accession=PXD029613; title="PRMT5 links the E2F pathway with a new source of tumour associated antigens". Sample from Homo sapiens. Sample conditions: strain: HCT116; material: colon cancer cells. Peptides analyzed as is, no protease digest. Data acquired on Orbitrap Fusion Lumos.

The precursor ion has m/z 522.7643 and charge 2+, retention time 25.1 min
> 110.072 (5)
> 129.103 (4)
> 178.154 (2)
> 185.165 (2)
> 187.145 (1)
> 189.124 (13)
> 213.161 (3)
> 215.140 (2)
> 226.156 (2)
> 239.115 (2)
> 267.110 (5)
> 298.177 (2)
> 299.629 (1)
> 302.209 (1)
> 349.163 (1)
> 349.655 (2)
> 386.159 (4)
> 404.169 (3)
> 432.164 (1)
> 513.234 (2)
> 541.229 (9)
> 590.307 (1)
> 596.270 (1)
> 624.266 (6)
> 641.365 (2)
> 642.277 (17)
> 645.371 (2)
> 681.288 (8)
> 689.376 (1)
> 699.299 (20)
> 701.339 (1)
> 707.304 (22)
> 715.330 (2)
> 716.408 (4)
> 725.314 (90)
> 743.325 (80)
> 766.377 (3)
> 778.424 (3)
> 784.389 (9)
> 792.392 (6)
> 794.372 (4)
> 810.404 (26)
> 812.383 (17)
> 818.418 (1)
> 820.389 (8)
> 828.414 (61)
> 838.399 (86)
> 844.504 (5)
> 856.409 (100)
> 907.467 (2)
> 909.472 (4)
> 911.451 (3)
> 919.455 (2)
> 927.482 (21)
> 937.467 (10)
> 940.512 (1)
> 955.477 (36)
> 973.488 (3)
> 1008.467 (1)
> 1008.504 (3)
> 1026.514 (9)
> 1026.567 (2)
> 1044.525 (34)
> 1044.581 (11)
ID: HEHHTTIVA, probability 0.99
Monoisotopic mass: 1043.5148 Da; Bond coverage: 8 of 8; Protein match: Dual specificity protein kinase CLK3 (CLK3, P49761); Position in protein: 328-336; Species: Homo sapiens; Observed mass: 1043.514 Da
Interpreted peaks: 110.072 (imm H); 185.165 (internal IV-28); 187.145 (internal TI-28); 189.124 (y2); 213.161 (internal IV); 215.140 (internal TI); 239.115 (a2); 267.110 (b2); 302.209 (y3); 386.159 (b3-18); 404.169 (b3); 513.234 (a4); 541.229 (b4); 624.266 (b5-18); 641.365 (y6); 642.277 (b5); 715.330 (a6); 725.314 (b6-18); 743.325 (b6); 778.424 (y7); 828.414 (a7); 838.399 (b7-18); 856.409 (b7); 907.467 (y8); 927.482 (a8); 937.467 (b8-18); 955.477 (b8); 1044.525 (p)